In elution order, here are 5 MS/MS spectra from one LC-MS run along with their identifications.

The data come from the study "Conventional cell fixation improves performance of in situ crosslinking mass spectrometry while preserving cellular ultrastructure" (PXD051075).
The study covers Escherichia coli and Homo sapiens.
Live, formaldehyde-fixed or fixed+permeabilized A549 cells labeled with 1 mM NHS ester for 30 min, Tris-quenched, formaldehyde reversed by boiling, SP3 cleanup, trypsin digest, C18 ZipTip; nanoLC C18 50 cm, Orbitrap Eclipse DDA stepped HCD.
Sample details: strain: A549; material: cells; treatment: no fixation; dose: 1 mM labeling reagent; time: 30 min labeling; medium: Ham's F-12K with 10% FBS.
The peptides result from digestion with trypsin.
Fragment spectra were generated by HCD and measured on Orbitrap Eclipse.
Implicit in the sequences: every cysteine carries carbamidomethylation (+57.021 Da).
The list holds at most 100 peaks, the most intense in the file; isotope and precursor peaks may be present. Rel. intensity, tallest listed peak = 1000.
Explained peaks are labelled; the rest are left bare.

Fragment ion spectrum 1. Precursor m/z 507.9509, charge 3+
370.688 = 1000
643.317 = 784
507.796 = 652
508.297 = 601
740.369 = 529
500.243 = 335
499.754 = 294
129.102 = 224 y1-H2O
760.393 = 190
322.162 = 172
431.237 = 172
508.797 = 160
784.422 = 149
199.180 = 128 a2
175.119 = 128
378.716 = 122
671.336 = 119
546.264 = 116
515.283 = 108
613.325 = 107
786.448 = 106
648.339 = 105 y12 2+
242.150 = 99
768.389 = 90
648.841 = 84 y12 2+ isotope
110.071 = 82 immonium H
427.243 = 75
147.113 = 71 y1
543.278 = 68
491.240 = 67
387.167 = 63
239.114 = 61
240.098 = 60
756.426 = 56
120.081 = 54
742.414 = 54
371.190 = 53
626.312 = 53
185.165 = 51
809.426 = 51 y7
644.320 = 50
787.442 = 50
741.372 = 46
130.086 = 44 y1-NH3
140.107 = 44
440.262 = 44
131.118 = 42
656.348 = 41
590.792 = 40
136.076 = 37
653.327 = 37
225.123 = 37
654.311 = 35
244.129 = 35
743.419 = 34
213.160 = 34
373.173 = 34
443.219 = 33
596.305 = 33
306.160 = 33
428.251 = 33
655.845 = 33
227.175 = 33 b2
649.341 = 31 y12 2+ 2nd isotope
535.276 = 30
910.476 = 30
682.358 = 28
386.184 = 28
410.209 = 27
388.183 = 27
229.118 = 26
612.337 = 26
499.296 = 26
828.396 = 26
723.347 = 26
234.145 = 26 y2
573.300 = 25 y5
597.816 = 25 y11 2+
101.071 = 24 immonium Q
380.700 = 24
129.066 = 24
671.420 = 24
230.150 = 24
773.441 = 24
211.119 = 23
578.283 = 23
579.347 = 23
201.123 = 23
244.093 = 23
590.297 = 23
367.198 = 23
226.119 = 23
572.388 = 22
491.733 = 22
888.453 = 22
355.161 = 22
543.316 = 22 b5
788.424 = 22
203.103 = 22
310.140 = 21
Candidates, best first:
- LITSQAVHVTTHSK 90%
Another precursor seems to contribute: QQFLGHMR (2+), giving 175.12: y1 | 306.16: y2 | 443.22: y3 | 500.24: y4 | 613.33: y5 | 760.39: y6 | 888.45: y7

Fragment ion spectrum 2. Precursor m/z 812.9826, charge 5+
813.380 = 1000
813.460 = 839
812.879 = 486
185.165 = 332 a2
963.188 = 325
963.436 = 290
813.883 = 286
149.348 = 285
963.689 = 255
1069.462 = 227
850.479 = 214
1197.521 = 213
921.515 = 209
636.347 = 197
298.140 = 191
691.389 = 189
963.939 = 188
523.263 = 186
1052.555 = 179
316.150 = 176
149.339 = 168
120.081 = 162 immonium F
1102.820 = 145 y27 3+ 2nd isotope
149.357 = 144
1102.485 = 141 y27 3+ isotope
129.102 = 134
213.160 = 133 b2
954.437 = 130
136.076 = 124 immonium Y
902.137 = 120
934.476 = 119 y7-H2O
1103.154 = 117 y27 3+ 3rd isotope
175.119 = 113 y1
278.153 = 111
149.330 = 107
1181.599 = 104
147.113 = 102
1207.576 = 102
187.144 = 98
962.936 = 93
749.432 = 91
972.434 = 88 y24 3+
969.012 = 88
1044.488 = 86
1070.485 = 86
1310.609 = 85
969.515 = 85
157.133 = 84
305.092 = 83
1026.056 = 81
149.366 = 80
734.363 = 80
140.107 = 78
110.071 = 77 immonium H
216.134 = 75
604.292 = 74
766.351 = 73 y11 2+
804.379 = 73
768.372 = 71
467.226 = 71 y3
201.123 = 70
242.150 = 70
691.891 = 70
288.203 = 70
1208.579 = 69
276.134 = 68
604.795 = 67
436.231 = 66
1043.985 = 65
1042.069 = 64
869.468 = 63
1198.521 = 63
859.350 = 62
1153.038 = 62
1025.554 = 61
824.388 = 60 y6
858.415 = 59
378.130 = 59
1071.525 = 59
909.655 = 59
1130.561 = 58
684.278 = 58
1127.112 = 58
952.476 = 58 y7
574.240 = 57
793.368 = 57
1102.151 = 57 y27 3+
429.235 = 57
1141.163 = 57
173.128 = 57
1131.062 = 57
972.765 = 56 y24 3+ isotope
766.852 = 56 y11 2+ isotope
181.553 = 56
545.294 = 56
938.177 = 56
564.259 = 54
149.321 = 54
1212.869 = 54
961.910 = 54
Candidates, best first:
- LVTISKDPYEACDGAHAVVICTEWDMFKELDYER 90%

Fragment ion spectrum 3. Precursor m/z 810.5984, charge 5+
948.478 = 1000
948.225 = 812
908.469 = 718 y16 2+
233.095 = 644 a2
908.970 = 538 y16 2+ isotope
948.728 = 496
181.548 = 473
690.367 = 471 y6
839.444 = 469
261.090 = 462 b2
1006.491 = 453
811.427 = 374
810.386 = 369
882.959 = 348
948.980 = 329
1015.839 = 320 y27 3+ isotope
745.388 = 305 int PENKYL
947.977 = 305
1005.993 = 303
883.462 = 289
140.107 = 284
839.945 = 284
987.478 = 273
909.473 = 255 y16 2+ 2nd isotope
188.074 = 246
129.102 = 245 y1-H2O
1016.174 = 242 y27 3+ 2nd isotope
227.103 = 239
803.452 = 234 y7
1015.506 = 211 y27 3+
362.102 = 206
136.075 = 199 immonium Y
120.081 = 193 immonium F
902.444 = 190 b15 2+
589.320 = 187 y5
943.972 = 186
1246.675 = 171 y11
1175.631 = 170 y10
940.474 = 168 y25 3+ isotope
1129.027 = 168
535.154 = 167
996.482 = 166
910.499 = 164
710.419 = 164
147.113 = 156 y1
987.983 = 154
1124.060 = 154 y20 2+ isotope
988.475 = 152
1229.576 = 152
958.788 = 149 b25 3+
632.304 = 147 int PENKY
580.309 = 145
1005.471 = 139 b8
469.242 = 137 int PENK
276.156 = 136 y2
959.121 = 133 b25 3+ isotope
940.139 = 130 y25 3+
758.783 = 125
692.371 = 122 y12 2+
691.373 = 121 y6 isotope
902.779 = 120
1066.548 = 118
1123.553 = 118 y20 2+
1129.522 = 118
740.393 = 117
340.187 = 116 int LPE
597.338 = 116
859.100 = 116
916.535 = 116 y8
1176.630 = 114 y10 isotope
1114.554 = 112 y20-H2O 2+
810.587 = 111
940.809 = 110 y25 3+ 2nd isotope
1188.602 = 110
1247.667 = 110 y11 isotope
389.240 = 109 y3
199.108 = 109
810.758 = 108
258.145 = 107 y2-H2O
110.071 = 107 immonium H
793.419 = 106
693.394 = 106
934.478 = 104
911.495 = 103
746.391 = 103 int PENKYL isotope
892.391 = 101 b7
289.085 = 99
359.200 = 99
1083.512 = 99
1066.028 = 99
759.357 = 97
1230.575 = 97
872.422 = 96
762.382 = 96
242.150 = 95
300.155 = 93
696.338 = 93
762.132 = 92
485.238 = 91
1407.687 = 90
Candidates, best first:
- MEPENKYLPELMAEKDSLDPSFTHAMQLLTAEIEK 99%

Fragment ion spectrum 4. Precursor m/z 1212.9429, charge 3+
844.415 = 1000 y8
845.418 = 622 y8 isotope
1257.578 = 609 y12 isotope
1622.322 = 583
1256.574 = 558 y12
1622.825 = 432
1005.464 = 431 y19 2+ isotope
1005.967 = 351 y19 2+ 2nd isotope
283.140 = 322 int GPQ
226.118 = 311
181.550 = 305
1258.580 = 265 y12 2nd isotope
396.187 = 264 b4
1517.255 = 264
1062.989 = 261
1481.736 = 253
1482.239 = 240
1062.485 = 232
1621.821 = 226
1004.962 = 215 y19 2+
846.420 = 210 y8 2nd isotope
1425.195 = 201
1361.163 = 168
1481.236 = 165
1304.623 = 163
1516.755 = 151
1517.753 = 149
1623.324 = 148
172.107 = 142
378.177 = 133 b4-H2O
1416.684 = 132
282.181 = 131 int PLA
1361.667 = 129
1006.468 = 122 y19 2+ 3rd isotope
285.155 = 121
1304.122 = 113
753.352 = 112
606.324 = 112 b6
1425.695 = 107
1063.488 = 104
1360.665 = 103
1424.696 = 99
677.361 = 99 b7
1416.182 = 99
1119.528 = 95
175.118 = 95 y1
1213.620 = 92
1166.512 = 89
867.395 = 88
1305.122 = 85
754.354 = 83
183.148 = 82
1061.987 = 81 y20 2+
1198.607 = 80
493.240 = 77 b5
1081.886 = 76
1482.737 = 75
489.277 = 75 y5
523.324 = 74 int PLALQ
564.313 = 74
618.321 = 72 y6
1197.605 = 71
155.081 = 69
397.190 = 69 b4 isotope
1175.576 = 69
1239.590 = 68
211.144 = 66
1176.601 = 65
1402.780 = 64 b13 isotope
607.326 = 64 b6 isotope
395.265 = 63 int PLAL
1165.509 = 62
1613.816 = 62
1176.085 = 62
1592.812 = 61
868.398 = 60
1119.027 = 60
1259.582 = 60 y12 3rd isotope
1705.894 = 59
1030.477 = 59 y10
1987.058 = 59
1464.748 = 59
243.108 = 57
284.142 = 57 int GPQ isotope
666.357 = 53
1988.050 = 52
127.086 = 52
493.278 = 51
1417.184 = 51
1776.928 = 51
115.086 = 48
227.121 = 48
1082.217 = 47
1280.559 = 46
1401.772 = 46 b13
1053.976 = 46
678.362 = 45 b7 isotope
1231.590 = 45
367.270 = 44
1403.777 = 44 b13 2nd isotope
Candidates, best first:
- [+42.0106]-AGPQPLALQLEQLLNPRPSEADPEADPEEATAAR 99%

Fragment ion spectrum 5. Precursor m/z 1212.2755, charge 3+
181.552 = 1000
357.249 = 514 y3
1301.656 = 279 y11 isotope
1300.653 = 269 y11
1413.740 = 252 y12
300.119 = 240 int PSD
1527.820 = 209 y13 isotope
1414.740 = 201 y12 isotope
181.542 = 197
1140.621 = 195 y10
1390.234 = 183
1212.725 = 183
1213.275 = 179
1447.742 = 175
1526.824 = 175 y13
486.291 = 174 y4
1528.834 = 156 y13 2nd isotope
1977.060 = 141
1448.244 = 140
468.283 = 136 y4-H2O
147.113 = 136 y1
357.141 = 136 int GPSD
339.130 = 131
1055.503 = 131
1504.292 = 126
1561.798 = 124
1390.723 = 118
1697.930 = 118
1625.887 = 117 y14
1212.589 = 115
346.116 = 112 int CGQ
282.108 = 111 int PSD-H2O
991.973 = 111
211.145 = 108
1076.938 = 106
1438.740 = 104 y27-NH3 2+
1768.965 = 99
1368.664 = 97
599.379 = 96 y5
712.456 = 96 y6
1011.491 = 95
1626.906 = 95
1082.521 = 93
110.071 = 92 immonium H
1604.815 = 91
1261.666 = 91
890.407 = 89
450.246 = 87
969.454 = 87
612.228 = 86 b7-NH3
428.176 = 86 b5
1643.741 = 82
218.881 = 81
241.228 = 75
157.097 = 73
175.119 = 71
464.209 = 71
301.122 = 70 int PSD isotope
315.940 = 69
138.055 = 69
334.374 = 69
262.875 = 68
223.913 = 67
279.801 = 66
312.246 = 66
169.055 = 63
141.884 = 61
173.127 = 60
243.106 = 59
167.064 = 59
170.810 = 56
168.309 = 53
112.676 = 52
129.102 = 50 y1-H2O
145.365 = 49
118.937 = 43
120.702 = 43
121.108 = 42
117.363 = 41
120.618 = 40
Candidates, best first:
- AGPSDSNLDGTVTEMAIHAAAVLLCGQNELLEPLK 90%